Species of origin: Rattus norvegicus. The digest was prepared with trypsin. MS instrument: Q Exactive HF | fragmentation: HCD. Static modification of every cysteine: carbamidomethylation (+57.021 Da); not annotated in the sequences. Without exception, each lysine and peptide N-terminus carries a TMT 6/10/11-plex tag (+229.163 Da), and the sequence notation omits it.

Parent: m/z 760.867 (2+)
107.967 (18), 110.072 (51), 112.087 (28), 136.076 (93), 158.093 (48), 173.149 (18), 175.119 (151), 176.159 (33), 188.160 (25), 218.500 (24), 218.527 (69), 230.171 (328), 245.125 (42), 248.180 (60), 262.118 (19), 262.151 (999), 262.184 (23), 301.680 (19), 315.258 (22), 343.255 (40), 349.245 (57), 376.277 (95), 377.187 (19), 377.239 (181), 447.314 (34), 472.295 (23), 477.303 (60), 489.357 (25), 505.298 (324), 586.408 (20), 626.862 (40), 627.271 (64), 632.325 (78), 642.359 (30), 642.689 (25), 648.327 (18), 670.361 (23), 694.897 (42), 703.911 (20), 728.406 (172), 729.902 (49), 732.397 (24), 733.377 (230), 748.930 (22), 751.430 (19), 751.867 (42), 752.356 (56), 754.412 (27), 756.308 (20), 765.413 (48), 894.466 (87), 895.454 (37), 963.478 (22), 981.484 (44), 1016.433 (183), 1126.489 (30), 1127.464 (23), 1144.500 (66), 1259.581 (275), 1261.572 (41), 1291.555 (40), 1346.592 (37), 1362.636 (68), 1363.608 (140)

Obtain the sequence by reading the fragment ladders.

For the precursor at m/z 760.867 in charge state 2+, the neutral mass is 1519.719 Da.

y series | from C-terminus | start H2O + H+ (19.018):
y1 175.119: +156.101 = R
y2 262.151: +87.032 = S
y ion 627.271: +365.120 = an unresolved gap
y ion 756.308: +129.037 = E
y ion 1016.433: +260.125 = tentatively L/I + M(+15.99), or P + Y, order unknown
y ion 1144.500: +128.067 = Q
Intact peptide (MH+) less the final y ion: 376.23 = F with the terminal +229.16

b series read N-terminus first; origin at a proton (1.007):
b1 377.239: +376.232 = F with the terminal +229.16
b2 505.298: +128.059 = Q
b4 765.413: +260.115 = tentatively L/I + M(+15.99), or P + Y, order unknown
b5 894.466: +129.053 = E
b6 981.484: +87.018 = S
b8 1259.581: +278.097 = tentatively D + Y, or F + M, order unknown
Step from the final b ion to the whole peptide (MH+ - H2O): 243.14 = tentatively R + S, order unknown

Putting the steps together: FQ<260.115>ES<278.097>SR. This is not a full sequence.

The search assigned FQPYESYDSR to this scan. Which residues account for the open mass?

260.115 Da is PY, whose residues add up to 260.116.
278.097 Da is YD, whose residues add up to 278.090.
Total: 1519.715 Da calculated, 1519.719 Da from the precursor.

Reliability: confident, 99%
Fragment annotation: 112.087 [imm R-17] | 136.076 [imm Y] | 158.093 [y1-17] | 175.119 [y1] | 230.171 [tag ion] | 245.125 [y2-17] | 262.151 [y2] | 349.245 [a1] | 377.239 [b1] | 477.303 [a2] | 505.298 [b2] | 627.271 [y5] | 751.867 [prec-18(2+)] | 752.356 [prec-17(2+)] | 756.308 [y6] | 765.413 [b4] | 894.466 [b5] | 963.478 [b6-18] | 981.484 [b6] | 1016.433 [y8] | 1126.489 [y9-18] | 1127.464 [y9-17] | 1144.500 [y9] | 1259.581 [b8]